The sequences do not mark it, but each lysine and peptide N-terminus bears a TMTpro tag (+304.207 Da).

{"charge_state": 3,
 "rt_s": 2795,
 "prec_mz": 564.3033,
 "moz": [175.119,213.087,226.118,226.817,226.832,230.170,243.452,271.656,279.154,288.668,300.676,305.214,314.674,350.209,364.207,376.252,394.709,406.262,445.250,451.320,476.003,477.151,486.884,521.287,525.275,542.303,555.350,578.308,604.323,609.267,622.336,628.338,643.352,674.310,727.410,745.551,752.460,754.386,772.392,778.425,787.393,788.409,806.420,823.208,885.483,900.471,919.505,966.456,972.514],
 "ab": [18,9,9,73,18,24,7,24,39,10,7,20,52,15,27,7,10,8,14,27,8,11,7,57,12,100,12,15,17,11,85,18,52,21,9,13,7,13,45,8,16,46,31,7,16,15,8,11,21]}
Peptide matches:
1. TDTPSLETPQAAR | high
Modifications: only the fixed ones; Calculated mass: 1689.8858 Da; Precursor error: +1.3 ppm; Cleavages seen: 10 of 12; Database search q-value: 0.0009; Precursor neutral mass: 1689.888 Da; Order not fixed by the main ion series: Q10-A12
Annotation: y1 at 175.119; y4 at 445.250; y5 at 542.303; y5(2+) at 271.656; y6 at 643.352; y7 at 772.392; y8 at 885.483; y9 at 972.514; b1 at 406.262; b2 at 521.287; b3 at 622.336; b5 at 806.420; b6 at 919.505; y5-NH3 at 525.275; y7-H2O at 754.386; b3-H2O at 604.323; b5-H2O at 788.409; a5 at 778.425; internal PQ at 226.118; intact tag at 305.214

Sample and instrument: Proteolytic enzyme: trypsin. Measured on Orbitrap Fusion Lumos.